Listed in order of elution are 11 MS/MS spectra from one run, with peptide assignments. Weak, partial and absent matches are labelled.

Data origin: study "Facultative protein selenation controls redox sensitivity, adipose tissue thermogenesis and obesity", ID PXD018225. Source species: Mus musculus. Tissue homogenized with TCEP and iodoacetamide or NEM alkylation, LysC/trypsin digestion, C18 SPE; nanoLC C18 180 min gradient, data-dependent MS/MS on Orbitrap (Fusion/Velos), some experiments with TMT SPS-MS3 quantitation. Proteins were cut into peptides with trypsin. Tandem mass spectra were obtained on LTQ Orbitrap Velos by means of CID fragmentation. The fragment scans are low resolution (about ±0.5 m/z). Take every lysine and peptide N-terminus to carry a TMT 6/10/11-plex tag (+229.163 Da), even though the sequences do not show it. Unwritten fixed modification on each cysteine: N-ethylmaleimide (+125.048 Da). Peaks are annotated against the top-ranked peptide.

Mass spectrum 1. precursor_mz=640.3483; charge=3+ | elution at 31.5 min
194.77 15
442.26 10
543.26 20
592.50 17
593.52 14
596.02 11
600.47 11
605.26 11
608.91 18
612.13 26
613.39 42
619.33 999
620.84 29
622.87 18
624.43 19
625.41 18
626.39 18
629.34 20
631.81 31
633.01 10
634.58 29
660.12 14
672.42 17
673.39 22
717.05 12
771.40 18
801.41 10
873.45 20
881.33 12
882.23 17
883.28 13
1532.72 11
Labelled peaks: b10++ = 673.39, b14++ = 873.45, precursor-H2O+++ = 634.58
Leading candidate: TLVENGEM(ox)ILADGRR (highly likely)
Modified residues: oxidation on M8 | Calculated monoisotopic mass: 1918.0145 Da | Precursor mass error: +4.5 ppm | Neutral mass: 1918.023 Da | Residues the ladder does not order: T1-L10, A11-R14

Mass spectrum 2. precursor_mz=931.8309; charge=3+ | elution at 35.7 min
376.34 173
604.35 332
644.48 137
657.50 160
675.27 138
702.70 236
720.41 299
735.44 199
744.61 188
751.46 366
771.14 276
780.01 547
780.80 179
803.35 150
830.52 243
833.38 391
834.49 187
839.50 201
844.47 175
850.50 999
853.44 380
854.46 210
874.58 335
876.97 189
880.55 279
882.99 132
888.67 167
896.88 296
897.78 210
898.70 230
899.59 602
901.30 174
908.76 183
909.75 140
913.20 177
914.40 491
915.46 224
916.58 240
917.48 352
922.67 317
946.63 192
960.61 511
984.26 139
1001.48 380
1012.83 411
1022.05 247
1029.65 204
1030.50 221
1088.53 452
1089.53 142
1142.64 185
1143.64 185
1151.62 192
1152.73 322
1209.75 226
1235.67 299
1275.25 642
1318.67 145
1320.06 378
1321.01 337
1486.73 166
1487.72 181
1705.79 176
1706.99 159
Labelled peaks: y3+ = 604.35, y4+ = 751.46, y5+ = 914.40, y6+ = 1001.48, y7+ = 1088.53, y8+ = 1235.67, y16++ = 960.61, b2+ = 644.48, b4+ = 874.58, b9++ = 657.50, b11+ = 1487.72, b11++ = 744.61, b12++ = 780.01, b13+ = 1705.79, b13++ = 853.44, b14++ = 896.88, b16++ = 1022.05, b18++ = 1152.73, b19++ = 1209.75, b11-H2O++ = 735.44, b12-H2O++ = 771.14, b13-H2O++ = 844.47, y1+ or y4++ = 376.34, y5+ isotope = 915.46, y7+ isotope = 1089.53
Leading candidate: KGETPPSGTSSAFSSYFNNK (almost certain)
Modified residues: only the fixed ones | Calculated monoisotopic mass: 2792.4590 Da | Precursor mass error: +4.3 ppm | Neutral mass: 2792.471 Da | Residues the ladder does not order: K1-G2, E3-T4, P5-T9

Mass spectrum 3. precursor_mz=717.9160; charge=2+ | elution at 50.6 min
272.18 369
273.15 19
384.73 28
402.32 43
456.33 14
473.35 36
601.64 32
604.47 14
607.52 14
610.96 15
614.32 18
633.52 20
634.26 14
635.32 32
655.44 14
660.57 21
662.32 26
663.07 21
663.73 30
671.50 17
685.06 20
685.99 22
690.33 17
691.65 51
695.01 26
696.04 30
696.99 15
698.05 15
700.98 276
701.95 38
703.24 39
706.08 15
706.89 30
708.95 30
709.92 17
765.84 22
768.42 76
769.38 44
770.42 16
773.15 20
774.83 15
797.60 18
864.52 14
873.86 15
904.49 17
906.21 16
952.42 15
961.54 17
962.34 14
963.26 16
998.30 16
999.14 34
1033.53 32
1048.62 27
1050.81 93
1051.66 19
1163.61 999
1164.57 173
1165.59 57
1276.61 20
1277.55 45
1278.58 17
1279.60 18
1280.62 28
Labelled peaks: y2+ = 272.18, b8+ = 1048.62, b9+ = 1163.61, precursor-H2O++ = 708.95, b9+ isotope = 1164.57
Leading candidate: LLSAYSAIDPR (more likely than not)
Neutral mass: 1433.817 Da

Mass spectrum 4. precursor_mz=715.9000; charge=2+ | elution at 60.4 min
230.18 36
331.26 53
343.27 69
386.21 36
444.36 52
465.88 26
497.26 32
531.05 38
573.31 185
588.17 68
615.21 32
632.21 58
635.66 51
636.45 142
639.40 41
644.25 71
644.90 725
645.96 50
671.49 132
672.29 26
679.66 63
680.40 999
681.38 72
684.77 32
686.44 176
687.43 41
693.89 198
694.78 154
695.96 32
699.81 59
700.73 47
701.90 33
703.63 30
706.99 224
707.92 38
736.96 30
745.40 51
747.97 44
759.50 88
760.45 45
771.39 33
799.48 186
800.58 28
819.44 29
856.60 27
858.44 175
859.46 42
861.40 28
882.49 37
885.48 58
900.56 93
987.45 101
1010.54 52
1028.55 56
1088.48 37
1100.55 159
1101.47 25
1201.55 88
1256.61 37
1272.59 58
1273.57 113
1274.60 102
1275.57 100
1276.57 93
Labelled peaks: y4+ = 632.21, y5+ = 745.40, y6+ = 858.44, y7+ = 987.45, y8+ = 1100.55, b1+ = 331.26, b2+ = 444.36, b3+ = 573.31, b4+ = 686.44, b5+ = 799.48, b6+ = 900.56, b7+ = 1028.55, b8+ = 1256.61, y2-NH3+ = 386.21, y4-NH3+ = 615.21, b6-H2O+ = 882.49, b7-H2O+ = 1010.54, precursor-H2O++ = 706.99, b4+ isotope = 687.43, b5+ isotope = 800.58, y6+ isotope = 859.46, y8+ isotope = 1101.47
Leading candidate: TLELLTQCR (almost certain)
Modified residues: only the fixed ones | Calculated monoisotopic mass: 1429.7802 Da | Precursor mass error: +3.7 ppm | Neutral mass: 1429.785 Da | Residues the ladder does not order: none

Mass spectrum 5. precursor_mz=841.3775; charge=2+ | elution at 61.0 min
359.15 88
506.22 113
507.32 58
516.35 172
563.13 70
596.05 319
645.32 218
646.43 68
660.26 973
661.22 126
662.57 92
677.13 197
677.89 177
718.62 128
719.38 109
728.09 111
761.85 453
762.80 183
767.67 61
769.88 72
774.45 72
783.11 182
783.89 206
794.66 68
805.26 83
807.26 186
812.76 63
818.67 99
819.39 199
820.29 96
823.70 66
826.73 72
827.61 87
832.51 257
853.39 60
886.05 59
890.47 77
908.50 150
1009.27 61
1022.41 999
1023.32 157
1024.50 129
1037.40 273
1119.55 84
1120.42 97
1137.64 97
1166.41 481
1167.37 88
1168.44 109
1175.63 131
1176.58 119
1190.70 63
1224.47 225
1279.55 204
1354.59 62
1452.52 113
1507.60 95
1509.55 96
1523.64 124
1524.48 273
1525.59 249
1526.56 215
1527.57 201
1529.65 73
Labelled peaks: y3+ = 516.35, y4+ = 645.32, y5+ = 774.45, y7+ = 1022.41, y9+ = 1224.47, b3+ = 660.26, b4+ = 807.26, b5+ = 908.50, b6+ = 1037.40, b7+ = 1166.41, b8+ = 1279.55, b9+ = 1507.60, y8-NH3+ = 1120.42, b5-H2O+ = 890.47, precursor-H2O++ = 832.51, y4+ isotope = 646.43, b3+ isotope = 661.22, y7+ isotope = 1023.32, b7+ isotope = 1167.37
Leading candidate: CSDFTEEICR (almost certain)
Modified residues: only the fixed ones | Calculated monoisotopic mass: 1680.7326 Da | Precursor mass error: +4.6 ppm | Neutral mass: 1680.740 Da | Residues the ladder does not order: S2-D3

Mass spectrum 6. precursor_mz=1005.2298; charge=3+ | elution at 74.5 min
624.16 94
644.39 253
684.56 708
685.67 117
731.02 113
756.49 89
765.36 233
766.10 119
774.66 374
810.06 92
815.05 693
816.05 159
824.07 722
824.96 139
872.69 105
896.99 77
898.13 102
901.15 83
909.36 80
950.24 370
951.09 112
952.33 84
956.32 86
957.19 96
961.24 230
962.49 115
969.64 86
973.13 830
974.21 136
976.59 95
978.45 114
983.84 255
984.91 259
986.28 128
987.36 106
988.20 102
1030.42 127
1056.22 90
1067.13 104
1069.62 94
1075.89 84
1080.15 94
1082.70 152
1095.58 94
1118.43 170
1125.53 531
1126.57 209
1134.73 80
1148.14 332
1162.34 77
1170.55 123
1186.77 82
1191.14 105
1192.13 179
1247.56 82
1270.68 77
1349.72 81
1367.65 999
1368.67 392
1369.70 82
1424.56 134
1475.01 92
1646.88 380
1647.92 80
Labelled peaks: y9+ = 1270.68, y10+ = 1367.65, y10++ = 684.56, b11++ = 731.02, b12++ = 774.66, b13+ = 1646.88, b13++ = 824.07, b14++ = 872.69, b18++ = 1095.58, y10-H2O+ = 1349.72, b12-H2O++ = 765.36, b13-H2O++ = 815.05, b20-H2O++ = 1186.77, y3+ or b9++ = 624.16, b16-H2O++ or y16-H2O++ = 962.49, y10+ isotope = 1368.67, b13+ isotope = 1647.92
Leading candidate: RETIQQSSSLTSVPPTTFSLTFK (highly likely)
Modified residues: only the fixed ones | Calculated monoisotopic mass: 3012.6537 Da | Precursor mass error: +4.6 ppm | Neutral mass: 3012.668 Da | Residues the ladder does not order: R1-T11, P15-F18, S19-K23

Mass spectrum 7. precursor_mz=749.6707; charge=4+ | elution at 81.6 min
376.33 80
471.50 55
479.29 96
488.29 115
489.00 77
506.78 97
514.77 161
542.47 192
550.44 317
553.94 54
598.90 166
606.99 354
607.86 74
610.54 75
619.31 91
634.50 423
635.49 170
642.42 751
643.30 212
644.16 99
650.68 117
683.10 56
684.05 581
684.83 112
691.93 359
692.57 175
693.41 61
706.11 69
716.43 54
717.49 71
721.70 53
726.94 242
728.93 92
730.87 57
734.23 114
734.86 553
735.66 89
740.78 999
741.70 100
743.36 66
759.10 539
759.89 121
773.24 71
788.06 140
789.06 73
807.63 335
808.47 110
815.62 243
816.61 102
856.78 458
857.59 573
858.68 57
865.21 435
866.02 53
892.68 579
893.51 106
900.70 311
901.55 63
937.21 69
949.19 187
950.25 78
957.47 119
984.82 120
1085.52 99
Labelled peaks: y1+ = 376.33, y7++ = 553.94, y8++ = 610.54, y11++ = 759.10, y12++ = 815.62, y13++ = 865.21, y14++ = 900.70, y15++ = 957.47, b3+ = 488.29, b4+ = 619.31, b5+ = 716.43, b12++ = 634.50, b13++ = 684.05, b14++ = 740.78
Leading candidate: NSGMPPGAAAIAVLPVTLDTPM(ox)NRK (more likely than not); else NSGM(ox)PPGAAAIAVLPVTLDTPMNRK (less likely)
Positional isomers that this scan does not fully resolve.
Neutral mass: 2994.654 Da

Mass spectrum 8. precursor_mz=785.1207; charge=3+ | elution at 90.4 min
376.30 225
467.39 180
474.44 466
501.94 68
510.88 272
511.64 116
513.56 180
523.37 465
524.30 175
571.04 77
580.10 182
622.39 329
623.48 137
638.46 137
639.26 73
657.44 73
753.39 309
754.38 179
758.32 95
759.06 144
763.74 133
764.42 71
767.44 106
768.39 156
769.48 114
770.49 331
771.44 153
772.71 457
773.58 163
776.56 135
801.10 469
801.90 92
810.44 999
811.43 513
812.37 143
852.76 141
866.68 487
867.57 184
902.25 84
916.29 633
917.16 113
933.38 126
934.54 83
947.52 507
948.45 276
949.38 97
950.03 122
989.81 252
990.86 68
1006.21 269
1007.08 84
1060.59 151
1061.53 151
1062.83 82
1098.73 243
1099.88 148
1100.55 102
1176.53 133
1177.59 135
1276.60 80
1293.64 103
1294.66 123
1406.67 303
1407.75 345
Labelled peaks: y1+ = 376.30, y2+ = 523.37, y3+ = 622.39, y4+ = 753.39, y5+ = 810.44, y6+ = 947.52, y7+ = 1060.59, y17++ = 1006.21, b5+ = 657.44, b6+ = 770.49, b11+ = 1293.64, b12+ = 1406.67, b13++ = 772.71, b14++ = 801.10, b15++ = 866.68, b16++ = 916.29, b17++ = 989.81, b11-H2O++ = 638.46, y11+++ or y6++ = 474.44, y2+ isotope = 524.30, y3+ isotope = 623.48, y4+ isotope = 754.38, b6+ isotope = 771.44, y5+ isotope = 811.43, y6+ isotope = 948.45
Leading candidate: ILGSGIYSSSVLHGMVFK (almost certain)
Modified residues: only the fixed ones | Calculated monoisotopic mass: 2352.3281 Da | Precursor mass error: +5.2 ppm | Neutral mass: 2352.340 Da | Residues the ladder does not order: L2-G5, Y7-V11

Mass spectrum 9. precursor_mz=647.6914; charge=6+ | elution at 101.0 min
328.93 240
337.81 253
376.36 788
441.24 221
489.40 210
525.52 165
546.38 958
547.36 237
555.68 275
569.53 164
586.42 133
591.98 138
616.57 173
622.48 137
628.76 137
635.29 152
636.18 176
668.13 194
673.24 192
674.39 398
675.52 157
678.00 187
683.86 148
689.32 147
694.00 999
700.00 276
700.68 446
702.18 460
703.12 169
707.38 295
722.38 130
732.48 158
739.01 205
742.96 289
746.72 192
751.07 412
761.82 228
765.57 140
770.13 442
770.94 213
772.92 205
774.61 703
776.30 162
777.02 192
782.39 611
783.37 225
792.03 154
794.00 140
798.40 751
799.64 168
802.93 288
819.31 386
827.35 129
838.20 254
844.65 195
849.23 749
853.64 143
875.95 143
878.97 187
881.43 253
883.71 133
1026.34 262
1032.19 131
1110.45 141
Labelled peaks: y1+ = 376.36, y2+ = 489.40, y3+ = 546.38, y4+ = 674.39, y4++ = 337.81, b4+ = 782.39, b5+ = 881.43, b7+ = 1110.45, b3-H2O+ = 635.29, y3+ isotope = 547.36, y4+ isotope = 675.52, b4+ isotope = 783.37
Leading candidate: FFEEVNDPAKNDALEKVEDDTLQGLK (highly likely)
Modified residues: only the fixed ones | Calculated monoisotopic mass: 3880.0917 Da | Precursor mass error: +3.3 ppm | Neutral mass: 3880.105 Da | Residues the ladder does not order: F1-E4, N6-D7, P8-L22

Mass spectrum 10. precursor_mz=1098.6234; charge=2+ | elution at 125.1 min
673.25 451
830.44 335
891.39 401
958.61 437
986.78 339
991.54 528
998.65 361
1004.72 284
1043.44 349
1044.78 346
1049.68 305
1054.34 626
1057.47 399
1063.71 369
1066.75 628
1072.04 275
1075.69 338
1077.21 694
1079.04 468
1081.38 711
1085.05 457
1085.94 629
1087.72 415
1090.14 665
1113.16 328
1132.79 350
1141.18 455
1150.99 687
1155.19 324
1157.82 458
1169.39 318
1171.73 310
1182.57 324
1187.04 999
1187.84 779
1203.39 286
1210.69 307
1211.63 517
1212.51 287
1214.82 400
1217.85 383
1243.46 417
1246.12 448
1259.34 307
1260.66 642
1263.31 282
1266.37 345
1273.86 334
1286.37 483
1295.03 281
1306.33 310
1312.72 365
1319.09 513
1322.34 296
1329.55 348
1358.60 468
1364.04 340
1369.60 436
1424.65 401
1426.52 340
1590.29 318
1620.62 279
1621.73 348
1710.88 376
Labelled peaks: y7+ = 1066.75, y9+ = 1210.69, y11+ = 1424.65, b4+ = 673.25, b8+ = 1043.44, b11+ = 1358.60, b13+ = 1620.62, b13+ isotope = 1621.73
Leading candidate: TGVWVTLGSEVFDVTK (highly likely)
Modified residues: only the fixed ones | Calculated monoisotopic mass: 2195.2244 Da | Precursor mass error: +3.6 ppm | Neutral mass: 2195.232 Da | Residues the ladder does not order: T1-W4, T6-L7, E10-V11, F12-D13, V14-K16

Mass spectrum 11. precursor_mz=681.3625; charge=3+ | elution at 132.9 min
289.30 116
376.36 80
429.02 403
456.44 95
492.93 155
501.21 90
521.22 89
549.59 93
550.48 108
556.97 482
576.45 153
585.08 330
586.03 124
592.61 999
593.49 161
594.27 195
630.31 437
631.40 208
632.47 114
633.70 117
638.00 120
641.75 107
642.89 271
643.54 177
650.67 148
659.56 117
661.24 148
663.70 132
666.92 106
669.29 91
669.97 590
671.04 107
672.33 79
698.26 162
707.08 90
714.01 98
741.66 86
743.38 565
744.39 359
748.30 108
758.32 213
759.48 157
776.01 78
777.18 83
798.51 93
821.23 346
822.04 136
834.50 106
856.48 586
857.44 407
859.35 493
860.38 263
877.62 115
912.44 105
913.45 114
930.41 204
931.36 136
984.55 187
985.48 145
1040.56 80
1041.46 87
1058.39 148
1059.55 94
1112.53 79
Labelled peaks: y5+ = 758.32, y6+ = 859.35, y7+ = 930.41, y8+ = 1058.39, y9++ = 594.27, b4+ = 743.38, b5+ = 856.48, b6+ = 984.55, b7+ = 1112.53, b7++ = 556.97, b8++ = 592.61, b9++ = 642.89, b11++ = 821.23, b12++ = 877.62, y8-NH3+ = 1041.46, y4+ or b3+ = 630.31, y11++ or b10++ = 707.08, b5+ isotope = 857.44, y6+ isotope = 860.38, y7+ isotope = 931.36, b6+ isotope = 985.48, y8+ isotope = 1059.55
Leading candidate: WDVLIQQATQCLNR (almost certain)
Modified residues: only the fixed ones | Calculated monoisotopic mass: 2041.0618 Da | Precursor mass error: +1.9 ppm | Neutral mass: 2041.066 Da | Residues the ladder does not order: W1-L4, Q10-C11, N13-R14